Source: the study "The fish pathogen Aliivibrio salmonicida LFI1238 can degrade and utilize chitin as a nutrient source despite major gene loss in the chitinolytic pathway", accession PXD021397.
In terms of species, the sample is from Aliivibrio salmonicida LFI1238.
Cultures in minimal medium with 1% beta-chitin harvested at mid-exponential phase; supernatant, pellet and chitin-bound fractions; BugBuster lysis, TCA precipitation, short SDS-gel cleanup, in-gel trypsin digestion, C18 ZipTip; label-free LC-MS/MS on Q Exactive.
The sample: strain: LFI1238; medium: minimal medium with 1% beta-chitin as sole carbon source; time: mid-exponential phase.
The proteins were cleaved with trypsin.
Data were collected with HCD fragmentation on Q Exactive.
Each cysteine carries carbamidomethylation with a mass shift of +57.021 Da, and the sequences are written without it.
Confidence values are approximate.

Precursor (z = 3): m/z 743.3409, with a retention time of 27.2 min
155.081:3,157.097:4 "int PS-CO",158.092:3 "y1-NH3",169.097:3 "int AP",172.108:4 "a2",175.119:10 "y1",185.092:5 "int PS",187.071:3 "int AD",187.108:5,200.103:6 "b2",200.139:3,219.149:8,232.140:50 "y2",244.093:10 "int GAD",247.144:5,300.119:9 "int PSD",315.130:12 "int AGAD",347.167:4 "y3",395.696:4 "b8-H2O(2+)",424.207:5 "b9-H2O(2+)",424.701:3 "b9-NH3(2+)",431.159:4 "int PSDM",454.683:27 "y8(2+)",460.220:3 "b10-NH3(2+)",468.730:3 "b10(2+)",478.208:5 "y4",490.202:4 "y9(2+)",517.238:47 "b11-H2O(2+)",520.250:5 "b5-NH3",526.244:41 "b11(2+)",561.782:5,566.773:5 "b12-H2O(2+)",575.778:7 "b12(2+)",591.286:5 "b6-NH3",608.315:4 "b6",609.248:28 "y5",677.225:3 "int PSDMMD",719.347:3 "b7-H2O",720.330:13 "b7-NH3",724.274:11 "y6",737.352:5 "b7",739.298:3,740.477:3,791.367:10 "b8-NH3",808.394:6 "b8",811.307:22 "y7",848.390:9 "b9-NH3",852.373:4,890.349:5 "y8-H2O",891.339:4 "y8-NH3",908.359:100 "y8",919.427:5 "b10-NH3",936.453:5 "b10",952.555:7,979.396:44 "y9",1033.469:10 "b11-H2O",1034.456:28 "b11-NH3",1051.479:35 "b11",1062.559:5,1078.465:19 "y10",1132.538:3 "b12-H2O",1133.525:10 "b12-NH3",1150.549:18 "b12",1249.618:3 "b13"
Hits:
1. QALSHAEAGADVVAPSDMMDGR	99%
Precursor mass error: +0.5 ppm
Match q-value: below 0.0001
Measured neutral mass: 2227.001 Da